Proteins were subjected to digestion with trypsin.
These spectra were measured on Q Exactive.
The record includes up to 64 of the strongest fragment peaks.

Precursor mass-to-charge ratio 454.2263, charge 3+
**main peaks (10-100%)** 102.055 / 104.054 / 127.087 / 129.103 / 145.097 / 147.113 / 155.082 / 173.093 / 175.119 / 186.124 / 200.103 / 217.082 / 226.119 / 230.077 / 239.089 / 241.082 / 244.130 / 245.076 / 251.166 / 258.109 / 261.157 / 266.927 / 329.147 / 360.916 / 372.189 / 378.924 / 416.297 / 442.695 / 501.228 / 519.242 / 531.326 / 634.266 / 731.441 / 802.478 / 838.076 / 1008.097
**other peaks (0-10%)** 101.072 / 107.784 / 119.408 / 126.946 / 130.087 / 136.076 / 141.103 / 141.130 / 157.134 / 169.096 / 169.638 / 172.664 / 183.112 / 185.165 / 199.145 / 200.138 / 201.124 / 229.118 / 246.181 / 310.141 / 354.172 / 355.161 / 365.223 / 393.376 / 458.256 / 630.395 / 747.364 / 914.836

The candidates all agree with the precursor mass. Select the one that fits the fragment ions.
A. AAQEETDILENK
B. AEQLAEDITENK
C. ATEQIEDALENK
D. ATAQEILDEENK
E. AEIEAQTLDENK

D, peptide ATAQEILDEENK. Count of matched b and y ions: 2 for A, 3 for B, 3 for C, 8 for D and 2 for E.

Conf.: 0.99
Labelled peaks:
  101.07 immonium Q
  102.06 immonium E
  129.10 y(1)-H2O
  130.09 y(1)-NH3
  145.10 a(2)
  147.11 y(1)
  155.08 b(2)-H2O
  173.09 b(2)
  226.12 b(3)-H2O
  244.13 b(3)
  261.16 y(2)
  329.15 internal AQE
  355.16 b(4)-NH3
  372.19 b(4)
  501.23 b(5)
  519.24 y(4)
  634.27 y(5)